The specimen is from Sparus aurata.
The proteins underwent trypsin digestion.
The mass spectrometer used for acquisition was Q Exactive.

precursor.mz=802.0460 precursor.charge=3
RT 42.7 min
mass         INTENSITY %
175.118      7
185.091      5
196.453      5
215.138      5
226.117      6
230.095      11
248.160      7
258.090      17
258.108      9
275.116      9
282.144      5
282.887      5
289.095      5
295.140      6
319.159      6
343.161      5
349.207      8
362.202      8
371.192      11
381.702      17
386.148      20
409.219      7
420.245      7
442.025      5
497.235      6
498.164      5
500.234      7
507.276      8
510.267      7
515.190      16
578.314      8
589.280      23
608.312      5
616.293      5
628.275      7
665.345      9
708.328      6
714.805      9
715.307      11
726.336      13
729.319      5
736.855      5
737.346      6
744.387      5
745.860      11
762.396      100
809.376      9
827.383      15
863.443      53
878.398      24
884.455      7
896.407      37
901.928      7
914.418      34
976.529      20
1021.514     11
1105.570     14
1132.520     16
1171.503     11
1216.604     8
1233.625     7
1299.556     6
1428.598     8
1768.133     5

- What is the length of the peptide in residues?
  It has 23 residues.

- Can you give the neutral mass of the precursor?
  Mass (neutral) 2403.116 Da, computed as (m/z − 1.00728) × 3.

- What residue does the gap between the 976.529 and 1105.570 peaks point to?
  The step is 129.041; glutamate (E) has residue mass 129.043 and matches it.

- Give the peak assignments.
  185.091,internal SP
215.138,internal LT
230.095,internal PC[+57.0215]-CO
248.160,y2
258.090,internal PC[+57.0215]
258.108,internal QE
289.095,internal C[+57.0215]Q
343.161,internal PSAS
349.207,y3
371.192,internal QEL
381.702,y8++
386.148,internal PC[+57.0215]Q
409.219,b4
420.245,y4
497.235,b10-H2O++
507.276,y5
510.267,b5
515.190,internal PC[+57.0215]QE
578.314,y6
608.312,y12-H2O++
628.275,internal PC[+57.0215]QEL
665.345,y7
708.328,b7-H2O
714.805,b13++
715.307,b13++ M+1
726.336,b7
729.319,internal PC[+57.0215]QELT
736.855,y14-H2O++
737.346,y14-NH3++
744.387,y8-H2O
745.860,y14++
762.396,y8
809.376,b8-H2O
827.383,b8
863.443,y9
896.407,b9-H2O
914.418,b9
976.529,y10
1105.570,y11
1171.503,b11
1216.604,y12-NH3
1233.625,y12
1299.556,b12
1428.598,b13

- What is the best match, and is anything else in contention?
  ALSHTSETSPC[+57.0215]QELTPSASATTK [high, 99%]

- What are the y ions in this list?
  y2, y3, y4, y5, y6, y7, y8, y9, y10, y11, y12 and y14.